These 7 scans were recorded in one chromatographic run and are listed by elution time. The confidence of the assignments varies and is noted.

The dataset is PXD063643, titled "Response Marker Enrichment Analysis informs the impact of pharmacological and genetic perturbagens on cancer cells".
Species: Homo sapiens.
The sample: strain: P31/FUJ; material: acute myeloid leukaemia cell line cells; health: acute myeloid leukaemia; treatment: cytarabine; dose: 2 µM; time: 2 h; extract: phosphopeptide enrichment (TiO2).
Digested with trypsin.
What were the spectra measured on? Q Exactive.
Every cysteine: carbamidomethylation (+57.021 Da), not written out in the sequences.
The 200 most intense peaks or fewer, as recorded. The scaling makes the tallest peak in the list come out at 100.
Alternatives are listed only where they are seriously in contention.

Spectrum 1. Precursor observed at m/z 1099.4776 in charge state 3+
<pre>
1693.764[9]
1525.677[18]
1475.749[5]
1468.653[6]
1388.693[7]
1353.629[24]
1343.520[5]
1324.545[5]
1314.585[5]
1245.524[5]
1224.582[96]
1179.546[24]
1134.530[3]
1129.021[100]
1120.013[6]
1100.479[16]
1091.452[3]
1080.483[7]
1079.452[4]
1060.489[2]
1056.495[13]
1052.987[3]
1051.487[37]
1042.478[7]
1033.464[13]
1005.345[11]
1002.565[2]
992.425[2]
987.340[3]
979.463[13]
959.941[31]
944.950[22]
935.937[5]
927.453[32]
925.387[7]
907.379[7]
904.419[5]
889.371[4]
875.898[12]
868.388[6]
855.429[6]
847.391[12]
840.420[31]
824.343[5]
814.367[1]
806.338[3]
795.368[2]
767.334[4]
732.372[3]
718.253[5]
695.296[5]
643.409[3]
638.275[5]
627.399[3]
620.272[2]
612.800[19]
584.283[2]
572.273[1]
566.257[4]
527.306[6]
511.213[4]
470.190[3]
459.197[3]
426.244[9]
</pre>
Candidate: TPEMINQGTNQTEQNGQVMNITNS[+79.9663]GHENK as its M+2 isotope, favoured, 65% or TPEMINQGTNQTEQNGQVMNIT[+79.9663]NSGHENK as its M+2 isotope, outside chance, 15% or TPEMINQGTNQTEQN[+0.9840]GQVMNIT[+79.9663]NSGHENK as its M+1 isotope, outside chance, 5% or none of these, outside chance, 15%
Fragment matches (best match): 1525.677 = b(28)-H3PO4²⁺ | 1468.653 = b(27)-H3PO4²⁺ | 868.388 = y(8)-H3PO4 | 1324.545 = y(11) | 767.334 = y(7)-H3PO4 | 1079.452 = y(9) | 459.197 = b(4) | 584.283 = y(5) | 572.273 = b(5) | 814.367 = b(7)

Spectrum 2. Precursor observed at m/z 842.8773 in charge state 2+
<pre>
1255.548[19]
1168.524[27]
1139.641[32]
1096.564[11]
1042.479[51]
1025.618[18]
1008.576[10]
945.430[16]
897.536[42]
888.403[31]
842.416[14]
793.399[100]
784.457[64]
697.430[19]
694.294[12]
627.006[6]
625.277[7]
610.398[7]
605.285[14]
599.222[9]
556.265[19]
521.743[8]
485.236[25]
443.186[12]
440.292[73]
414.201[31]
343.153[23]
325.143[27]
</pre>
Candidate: S[+79.9663]CSMNQLSSGIPVPK, uncertain, 50% or SCS[+79.9663]MNQLSSGIPVPK, uncertain, 50%
Fragment matches (best match): 440.292 = y(4) | 784.457 = y(8) | 897.536 = y(9) | 1139.641 = y(11) | 697.430 = y(7) | 1025.618 = y(10) | 1008.576 = y(10)-NH3 | 610.398 = y(6)

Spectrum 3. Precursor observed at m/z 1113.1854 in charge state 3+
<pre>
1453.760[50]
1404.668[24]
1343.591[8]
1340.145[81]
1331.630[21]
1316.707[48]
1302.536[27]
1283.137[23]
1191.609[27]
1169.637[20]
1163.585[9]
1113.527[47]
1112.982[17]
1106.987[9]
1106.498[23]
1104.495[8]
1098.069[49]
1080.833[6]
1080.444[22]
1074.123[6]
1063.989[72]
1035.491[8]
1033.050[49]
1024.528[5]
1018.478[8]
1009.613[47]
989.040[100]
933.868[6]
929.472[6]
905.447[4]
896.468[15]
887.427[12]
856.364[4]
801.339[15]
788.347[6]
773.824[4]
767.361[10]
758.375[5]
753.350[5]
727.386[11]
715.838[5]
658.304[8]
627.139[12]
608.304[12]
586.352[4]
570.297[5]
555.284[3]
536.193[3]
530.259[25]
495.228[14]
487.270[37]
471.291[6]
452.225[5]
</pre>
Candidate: EVTTGADS[+79.9663]NGEMSPAELLHFQQQQALQVAR as its M+2 isotope, outside chance, 30% or EVTTGADS[+79.9663]N[+0.9840]GEMSPAELLHFQQQQALQVAR as its M+1 isotope, outside chance, 15% or EVTTGADSNGEMS[+79.9663]PAELLHFQQQQALQVAR as its M+2 isotope, outside chance, 15% or none of these, uncertain, 40%
Fragment matches (best match): 989.040 = y(17)²⁺ | 1340.145 = y(24)-H3PO4²⁺ | 1453.760 = y(12) | 1098.069 = y(19)²⁺ | 1316.707 = y(11) | 1106.498 = prec-H2O³⁺ | 1331.630 = y(23)²⁺ | 1169.637 = y(10) | 896.468 = y(15)-NH3²⁺ | 727.386 = y(12)²⁺

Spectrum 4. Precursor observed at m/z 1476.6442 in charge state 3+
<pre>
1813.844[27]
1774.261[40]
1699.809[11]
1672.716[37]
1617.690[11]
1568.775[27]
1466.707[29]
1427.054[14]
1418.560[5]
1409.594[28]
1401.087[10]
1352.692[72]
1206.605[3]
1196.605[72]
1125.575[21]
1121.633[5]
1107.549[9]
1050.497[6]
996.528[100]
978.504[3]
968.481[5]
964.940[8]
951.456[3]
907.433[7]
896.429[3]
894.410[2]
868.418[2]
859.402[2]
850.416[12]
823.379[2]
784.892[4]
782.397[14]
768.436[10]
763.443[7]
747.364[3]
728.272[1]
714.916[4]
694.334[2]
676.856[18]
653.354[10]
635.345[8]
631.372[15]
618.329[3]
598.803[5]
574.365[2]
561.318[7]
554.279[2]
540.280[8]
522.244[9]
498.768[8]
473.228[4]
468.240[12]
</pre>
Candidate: LSNPQIEWQNSTIDS[+79.9663]EDGEQFDNMTDGVAEPMHGSLAGVK as its M+1 isotope, favoured, 70% or LSNPQIEWQN[+0.9840]STIDS[+79.9663]EDGEQFDNMTDGVAEPMHGSLAGVK, outside chance, 10% or LSNPQIEWQNS[+79.9663]TIDSEDGEQFDNMTDGVAEPMHGSLAGVK as its M+1 isotope, outside chance, 5% or none of these, outside chance, 15%
Fragment matches (best match): 996.528 = y(10) | 1196.605 = y(12) | 1352.692 = y(14) | 1774.261 = y(33)-H3PO4²⁺ | 1409.594 = y(27)-H3PO4²⁺ | 1568.775 = y(16) | 1813.844 = y(18) | 1125.575 = y(11) | 676.856 = y(14)²⁺ | 631.372 = y(7) | 782.397 = b(7) | 850.416 = y(17)²⁺ | 1699.809 = y(17) | 653.354 = b(6) | 768.436 = y(8) | 1401.087 = y(26)²⁺ | 1107.549 = y(11)-H2O | 635.345 = b(6)-H2O | 540.280 = b(5) | 964.940 = y(19)²⁺ | 498.768 = y(10)²⁺ | 907.433 = y(18)²⁺ | 598.803 = y(12)²⁺ | 968.481 = b(8) | 784.892 = y(16)²⁺ | 978.504 = y(10)-H2O | 951.456 = b(8)-NH3 | 574.365 = y(6) | 554.279 = y(11)-H2O²⁺

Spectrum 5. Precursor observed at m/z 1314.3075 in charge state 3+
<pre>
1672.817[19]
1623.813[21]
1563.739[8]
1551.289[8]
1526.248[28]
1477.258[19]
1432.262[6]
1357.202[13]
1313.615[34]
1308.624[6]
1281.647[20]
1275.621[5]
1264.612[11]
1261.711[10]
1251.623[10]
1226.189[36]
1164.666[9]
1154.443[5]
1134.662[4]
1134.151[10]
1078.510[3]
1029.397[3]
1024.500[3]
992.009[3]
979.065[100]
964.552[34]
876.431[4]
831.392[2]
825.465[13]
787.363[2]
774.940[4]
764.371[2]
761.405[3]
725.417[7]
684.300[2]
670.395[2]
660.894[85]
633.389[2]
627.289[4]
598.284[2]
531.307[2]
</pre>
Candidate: GPLSQN[+0.9840]GSFGPS[+79.9663]PVSGGECSPPLTVEPPVRPLSATLNR as its M+1 isotope, uncertain, 50% or none of these, uncertain, 50%
Fragment matches: 979.065 = y(18)²⁺ | 660.894 = y(12)²⁺ | 1526.248 = y(29)²⁺ | 1477.258 = y(29)-H3PO4²⁺ | 825.465 = y(15)²⁺ | 1357.202 = y(26)-NH3²⁺ | 725.417 = y(13)²⁺ | 1308.624 = b(14)-H3PO4 | 774.940 = y(14)²⁺ | 598.284 = b(6)

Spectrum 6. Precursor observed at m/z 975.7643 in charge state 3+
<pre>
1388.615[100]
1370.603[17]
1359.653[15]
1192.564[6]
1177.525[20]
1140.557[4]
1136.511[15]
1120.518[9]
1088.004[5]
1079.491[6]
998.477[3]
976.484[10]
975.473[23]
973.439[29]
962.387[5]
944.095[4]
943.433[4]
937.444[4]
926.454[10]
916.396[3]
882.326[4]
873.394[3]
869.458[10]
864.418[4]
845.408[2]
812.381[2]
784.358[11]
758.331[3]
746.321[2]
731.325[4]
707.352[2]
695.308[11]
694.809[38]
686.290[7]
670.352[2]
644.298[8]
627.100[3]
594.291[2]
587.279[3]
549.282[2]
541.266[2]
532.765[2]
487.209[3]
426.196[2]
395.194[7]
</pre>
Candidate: S[+79.9663]PLDPDSGLLSCTLPNGFGGQSGPEGER as its M+1 isotope, probable, 85% or none of these, outside chance, 15%
PTMs: phosphorylation on S1 | Formula: C119H187N34O48PS | Bonds covered: 9 of 27
Fragment matches: 1388.615 = y(14) | 694.809 = y(14)²⁺ | 973.439 = y(10) | 1177.525 = y(12) | 1370.603 = y(14)-H2O | 695.308 = y(14)²⁺ M+1 | 1120.518 = y(11) | 644.298 = y(6) | 686.290 = y(14)-NH3²⁺ | 395.194 = b(4)-H3PO4 | 962.387 = b(9) | 731.325 = y(7) | 864.418 = b(9)-H3PO4 | 916.396 = y(9) | 873.394 = y(17)-NH3²⁺ | 587.279 = y(5)

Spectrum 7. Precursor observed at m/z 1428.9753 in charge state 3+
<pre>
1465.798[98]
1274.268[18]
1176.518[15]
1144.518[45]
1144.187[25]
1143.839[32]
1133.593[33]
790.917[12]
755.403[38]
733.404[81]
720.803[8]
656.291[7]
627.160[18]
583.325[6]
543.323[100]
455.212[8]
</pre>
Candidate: LWTLS[+79.9663]ANDMEDDSMDLIDSDELLDPEDLKKPDPASLR as its M+2 isotope, outside chance, 15% or LWTLSANDMEDDS[+79.9663]MDLIDSDELLDPEDLKKPDPASLR as its M+2 isotope, outside chance, 10% or LWT[+79.9663]LSAN[+0.9840]DMEDDSMDLIDSDELLDPEDLKKPDPASLR as its M+1 isotope, outside chance, 10% or LWTLSANDMEDDSMDLIDS[+79.9663]DELLDPEDLKKPDPASLR as its M+2 isotope, outside chance, 10% or none of these, uncertain, 55%
Fragment matches (best match): 543.323 = y(5) | 1465.798 = y(13) | 733.404 = y(13)²⁺ | 755.403 = y(7) | 790.917 = y(14)²⁺ | 455.212 = int(LDPE) | 583.325 = b(5)-H3PO4